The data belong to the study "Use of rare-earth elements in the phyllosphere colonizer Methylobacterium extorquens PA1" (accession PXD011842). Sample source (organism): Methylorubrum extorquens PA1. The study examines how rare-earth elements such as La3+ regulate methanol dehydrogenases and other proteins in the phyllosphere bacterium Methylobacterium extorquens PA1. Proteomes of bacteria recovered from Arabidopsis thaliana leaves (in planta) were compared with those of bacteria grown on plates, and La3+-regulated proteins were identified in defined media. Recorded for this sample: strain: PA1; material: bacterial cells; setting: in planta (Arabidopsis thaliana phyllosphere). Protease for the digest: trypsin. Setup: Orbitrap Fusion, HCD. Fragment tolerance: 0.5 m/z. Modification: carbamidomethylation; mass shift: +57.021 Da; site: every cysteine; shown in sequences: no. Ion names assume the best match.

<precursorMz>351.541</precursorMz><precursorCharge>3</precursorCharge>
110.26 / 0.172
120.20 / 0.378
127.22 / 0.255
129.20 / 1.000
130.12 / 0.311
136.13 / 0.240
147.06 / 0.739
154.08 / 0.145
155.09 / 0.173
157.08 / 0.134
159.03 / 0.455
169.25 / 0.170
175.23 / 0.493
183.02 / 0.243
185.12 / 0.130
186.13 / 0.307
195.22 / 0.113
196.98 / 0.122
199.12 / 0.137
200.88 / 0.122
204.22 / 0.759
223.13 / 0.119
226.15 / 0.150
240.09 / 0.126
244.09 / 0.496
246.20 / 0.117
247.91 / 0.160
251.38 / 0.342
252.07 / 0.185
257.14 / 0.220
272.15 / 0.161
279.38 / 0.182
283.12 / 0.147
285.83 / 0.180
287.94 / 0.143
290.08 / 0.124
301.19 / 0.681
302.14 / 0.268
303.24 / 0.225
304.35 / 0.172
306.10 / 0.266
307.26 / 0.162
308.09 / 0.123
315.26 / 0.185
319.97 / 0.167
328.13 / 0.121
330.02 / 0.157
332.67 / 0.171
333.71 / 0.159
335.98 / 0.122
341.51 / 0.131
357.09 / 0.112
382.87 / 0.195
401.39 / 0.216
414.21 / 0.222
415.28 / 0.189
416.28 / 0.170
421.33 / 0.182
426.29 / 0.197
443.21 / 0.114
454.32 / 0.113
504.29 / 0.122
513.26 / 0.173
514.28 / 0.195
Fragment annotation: 147.06 [y1 +K], 244.09 [y2 +P], 301.19 [y3 +G], 414.21 [y4 +I], 513.26 [y5 +V], 257.14 [y5^2]
Peptide call: SIHTTVIGPK
Confidence: 99%
Modified residues: none; Explained intensity: 17%; Backbone bonds with an ion: 5 of 9; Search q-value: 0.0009